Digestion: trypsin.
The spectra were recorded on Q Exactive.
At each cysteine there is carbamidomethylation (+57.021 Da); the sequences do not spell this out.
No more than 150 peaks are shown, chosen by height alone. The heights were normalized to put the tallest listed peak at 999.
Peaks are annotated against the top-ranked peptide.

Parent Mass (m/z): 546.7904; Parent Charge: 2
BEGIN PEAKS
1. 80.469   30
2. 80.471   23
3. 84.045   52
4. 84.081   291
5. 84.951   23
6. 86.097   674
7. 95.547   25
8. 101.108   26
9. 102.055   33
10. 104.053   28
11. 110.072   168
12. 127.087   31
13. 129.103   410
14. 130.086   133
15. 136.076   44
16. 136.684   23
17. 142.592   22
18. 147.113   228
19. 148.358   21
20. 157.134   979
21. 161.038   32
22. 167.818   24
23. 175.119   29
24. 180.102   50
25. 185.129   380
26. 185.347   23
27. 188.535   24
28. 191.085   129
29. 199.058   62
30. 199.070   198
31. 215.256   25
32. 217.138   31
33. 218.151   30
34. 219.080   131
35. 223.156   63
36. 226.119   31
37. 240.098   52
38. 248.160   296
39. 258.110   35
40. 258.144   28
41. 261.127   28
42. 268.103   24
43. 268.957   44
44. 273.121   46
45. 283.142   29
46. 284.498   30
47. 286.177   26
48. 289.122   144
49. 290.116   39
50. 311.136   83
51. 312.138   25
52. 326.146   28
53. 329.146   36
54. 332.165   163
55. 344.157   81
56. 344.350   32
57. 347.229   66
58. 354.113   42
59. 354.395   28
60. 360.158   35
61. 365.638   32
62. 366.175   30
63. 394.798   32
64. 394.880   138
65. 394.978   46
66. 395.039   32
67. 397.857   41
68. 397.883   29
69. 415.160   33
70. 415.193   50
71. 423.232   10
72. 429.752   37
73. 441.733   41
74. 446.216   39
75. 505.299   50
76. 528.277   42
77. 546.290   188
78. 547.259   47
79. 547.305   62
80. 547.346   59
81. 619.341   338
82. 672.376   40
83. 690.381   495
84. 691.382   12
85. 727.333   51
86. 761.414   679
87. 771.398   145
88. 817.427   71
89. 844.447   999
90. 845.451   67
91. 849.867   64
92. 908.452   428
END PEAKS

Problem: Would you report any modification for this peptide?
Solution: Yes; oxidation on M3.

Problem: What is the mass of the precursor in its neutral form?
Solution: Subtract 1.00728 from the m/z and multiply the result by 2: 1091.566 Da.

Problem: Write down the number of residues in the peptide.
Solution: It contains 11 residues.

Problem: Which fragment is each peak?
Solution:
157.134: a2
761.414: y8
86.097: Imm-L/I
690.381: y7
908.452: y9
129.103: y1-H2O
185.129: b2
619.341: y6
248.160: y2
84.081: Imm-K-NH3
147.113: y1
332.165: b3
130.086: y1-NH3
219.080: internal M[Oxidation]A
191.085: internal M[Oxidation]A-CO
344.157: internal AANS
347.229: y3
505.299: y5
273.121: internal ANS
290.116: internal M[Oxidation]AA
446.216: y9-NH3²⁺
104.053: Imm-M
258.144: internal SAV
261.127: internal IM[Oxidation]
101.108: Imm-K
691.382: y7 13C

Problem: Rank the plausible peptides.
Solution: AIM[Oxidation]AANSAVTK
Conf.: 99%

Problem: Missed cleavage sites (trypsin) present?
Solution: Missed cleavages: none.

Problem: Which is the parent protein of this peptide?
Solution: Glucose/galactose-binding lipoprotein (mglB, A0A0B7GVQ8, Treponema phagedenis), residues 289 to 299; it is shared, with other genes numbering 1.